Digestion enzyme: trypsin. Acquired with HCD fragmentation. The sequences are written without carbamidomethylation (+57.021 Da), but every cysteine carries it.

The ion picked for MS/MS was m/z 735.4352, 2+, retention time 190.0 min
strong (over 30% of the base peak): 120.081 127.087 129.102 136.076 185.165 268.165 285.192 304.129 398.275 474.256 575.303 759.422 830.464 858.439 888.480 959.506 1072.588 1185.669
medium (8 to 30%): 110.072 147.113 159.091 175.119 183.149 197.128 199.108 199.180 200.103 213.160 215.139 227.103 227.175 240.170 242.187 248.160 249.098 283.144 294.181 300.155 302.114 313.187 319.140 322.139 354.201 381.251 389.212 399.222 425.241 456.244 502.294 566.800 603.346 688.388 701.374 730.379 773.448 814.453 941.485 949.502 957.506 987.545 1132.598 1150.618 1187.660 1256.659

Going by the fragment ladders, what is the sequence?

Precursor (2+) at m/z 735.4352: neutral mass 1468.856 Da.

y series, read from the C-terminus, starting from water plus a proton (19.018):
y1 147.113: +128.095 = K
y2 248.160: +101.047 = T
y4 474.256: +226.096 = a gap that may be E + P (this step gives no order)
y5 575.303: +101.047 = T
y6 688.388: +113.085 = L/I
y7 759.422: +71.034 = A
y8 830.464: +71.042 = A
y9 959.506: +129.042 = E
y10 1072.588: +113.082 = L/I
y11 1185.669: +113.081 = L/I
From the last y ion up to MH+: 284.19 = a gap that may be K + R (this step gives no order)

b series, read from the N-terminus, beginning at a proton (1.007):
b2 285.192: +284.185 = a gap that may be K + R (this step gives no order)
b3 398.275: +113.083 = L/I

Reading, N- to C-terminus: <gap 284.185>LLEAALT<gap 226.096>TK (unresolved stretches are given as masses). Read L as L or I.

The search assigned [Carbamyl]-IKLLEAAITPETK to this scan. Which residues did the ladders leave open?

- [Carbamyl]-IK: calculated 284.185, observed 284.185
- PE: calculated 226.095, observed 226.096
Its calculated mass is 1468.850 Da, and the precursor gives 1468.856.

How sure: confident
What each peak is:
| m/z | ion |
|---|---|
| 147.113 | y1 |
| 248.160 | y2 |
| 474.256 | y4 |
| 575.303 | y5 |
| 688.388 | y6 |
| 759.422 | y7 |
| 830.464 | y8 |
| 959.506 | y9 |
| 1072.588 | y10 |
| 1185.669 | y11 |
| 285.192 | b2 |
| 398.275 | b3 |
| 456.244 | y4-H2O |
| 941.485 | y9-H2O |
| 268.165 | b2-NH3 |
| 381.251 | b3-NH3 |
| 603.346 | b11-NH3++ |
| 129.102 | a1 |
| 197.128 | int IT-H2O |
| 199.108 | int TP |
| 199.180 | int LL-CO |
| 215.139 | int IT |
| 227.103 | int PE |
| 227.175 | int LL |
| 242.187 | int KL |